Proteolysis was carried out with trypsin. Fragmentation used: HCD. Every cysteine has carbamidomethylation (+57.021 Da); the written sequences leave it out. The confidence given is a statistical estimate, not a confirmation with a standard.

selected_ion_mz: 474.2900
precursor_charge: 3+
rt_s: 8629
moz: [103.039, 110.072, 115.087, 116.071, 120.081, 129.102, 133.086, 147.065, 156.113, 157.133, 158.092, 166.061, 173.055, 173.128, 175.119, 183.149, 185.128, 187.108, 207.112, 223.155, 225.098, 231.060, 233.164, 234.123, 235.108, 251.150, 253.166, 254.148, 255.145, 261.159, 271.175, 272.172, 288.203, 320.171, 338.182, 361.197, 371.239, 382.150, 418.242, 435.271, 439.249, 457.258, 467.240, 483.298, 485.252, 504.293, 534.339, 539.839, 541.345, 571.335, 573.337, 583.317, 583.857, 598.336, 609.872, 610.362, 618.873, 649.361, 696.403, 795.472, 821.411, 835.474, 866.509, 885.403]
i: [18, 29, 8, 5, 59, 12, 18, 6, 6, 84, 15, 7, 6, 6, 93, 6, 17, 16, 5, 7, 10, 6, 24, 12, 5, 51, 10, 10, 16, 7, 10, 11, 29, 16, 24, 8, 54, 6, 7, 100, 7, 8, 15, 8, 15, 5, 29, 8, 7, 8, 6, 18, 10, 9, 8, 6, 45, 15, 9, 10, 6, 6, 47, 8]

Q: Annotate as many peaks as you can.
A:
  175.12 y_1
  157.13 a_2
  371.24 y_3
  618.87 y_11++
  583.32 y_5
  185.13 b_2
  255.15 y_2-NH3
  158.09 y_1-NH3
  272.17 y_2
  696.40 y_6
  539.84 y_9++
  483.30 y_8++
  609.87 y_11-H2O++
  418.24 y_7-NH3++
  835.47 y_7-NH3
  610.36 y_11-NH3++

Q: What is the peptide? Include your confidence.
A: AIASLLRLPDVPR [very likely]

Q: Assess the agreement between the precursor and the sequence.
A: The mass error is -5.6 ppm, as the calculated m/z is 474.2927.

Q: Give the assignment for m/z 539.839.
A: At m/z 539.839 the ion is y_9++, which denotes the last 9 residues (LLRLPDVPR), charge 2+.

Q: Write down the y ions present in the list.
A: y1, y2, y3, y5, y6, y8, y9 and y11.